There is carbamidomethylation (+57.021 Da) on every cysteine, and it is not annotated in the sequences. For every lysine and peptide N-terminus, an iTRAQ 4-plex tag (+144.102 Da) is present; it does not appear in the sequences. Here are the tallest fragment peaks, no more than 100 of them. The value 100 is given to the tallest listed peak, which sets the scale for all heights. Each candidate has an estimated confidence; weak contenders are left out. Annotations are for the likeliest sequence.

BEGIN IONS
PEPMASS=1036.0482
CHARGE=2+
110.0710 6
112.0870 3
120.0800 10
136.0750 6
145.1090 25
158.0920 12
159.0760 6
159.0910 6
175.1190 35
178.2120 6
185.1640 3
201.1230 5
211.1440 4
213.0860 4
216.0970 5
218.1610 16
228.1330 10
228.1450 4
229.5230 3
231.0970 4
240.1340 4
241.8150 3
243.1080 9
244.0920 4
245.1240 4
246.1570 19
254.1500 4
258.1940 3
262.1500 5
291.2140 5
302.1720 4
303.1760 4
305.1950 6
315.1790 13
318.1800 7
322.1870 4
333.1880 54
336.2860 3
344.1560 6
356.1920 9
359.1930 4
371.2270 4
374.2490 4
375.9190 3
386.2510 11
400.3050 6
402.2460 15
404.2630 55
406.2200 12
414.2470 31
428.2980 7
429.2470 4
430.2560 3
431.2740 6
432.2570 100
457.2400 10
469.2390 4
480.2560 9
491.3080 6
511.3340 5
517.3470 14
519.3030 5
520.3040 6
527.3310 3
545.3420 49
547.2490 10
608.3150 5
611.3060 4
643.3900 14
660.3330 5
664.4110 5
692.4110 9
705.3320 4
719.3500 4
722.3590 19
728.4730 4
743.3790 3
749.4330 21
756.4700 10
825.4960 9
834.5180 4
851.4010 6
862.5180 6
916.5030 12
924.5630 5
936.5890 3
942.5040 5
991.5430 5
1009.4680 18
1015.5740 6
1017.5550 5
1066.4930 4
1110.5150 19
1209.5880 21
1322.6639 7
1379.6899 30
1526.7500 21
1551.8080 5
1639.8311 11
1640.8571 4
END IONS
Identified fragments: y1+ 175.1190, y2+ 262.1500, y4+ 480.2560, y5+ 608.3150, y6+ 722.3590, y7+ 851.4010, y9+ 1009.4680, y10+ 1110.5150, y11+ 1209.5880, y12+ 1322.6639, y13+ 1379.6899, y14+ 1526.7500, y15+ 1639.8311, b1+ 246.1570, b2+ 333.1880, b3+ 432.2570, b4+ 545.3420, b5+ 692.4110, b6+ 749.4330, b7+ 862.5180, y1-NH3+ 158.0920, y2-NH3+ 245.1240, y6-NH3+ 705.3320, y10-NH3++ 547.2490, b2-H2O+ 315.1790, b3-H2O+ 414.2470, b4-H2O+ 527.3310, a1+ 218.1610, a2+ 305.1950, a3+ 404.2630, a4+ 517.3470, a5+ 664.4110, a7+ 834.5180, int(TG) 159.0760, int(VT) 201.1230, int(TE-H2O) 213.0860, int(EN-CO) 216.0970, int(TE) 231.0970, int(NQ) 243.1080, int(EN) 244.0920, int(LFG) 318.1800, int(VTGT) 359.1930, int(GLVT) 371.2270, R-NH3 immonium 112.0870, F immonium 120.0800, intact tag 145.1090
Plausible peptides:
1. TSVLFGLVTGTENQFASR - 98%
Mods: only the fixed ones
Elemental formula: C89[13C]3H147N24[15N]O29
Precursor error: -2.4 ppm
Intensity explained: 70%
Cleavages seen: 15 of 17

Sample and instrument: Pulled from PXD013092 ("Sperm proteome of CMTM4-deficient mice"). Derived from Mus musculus. The sample: material: sperm; itraq mix: Cmtm4 knockout and wild type. The protease here was trypsin. Data acquired on Q Exactive.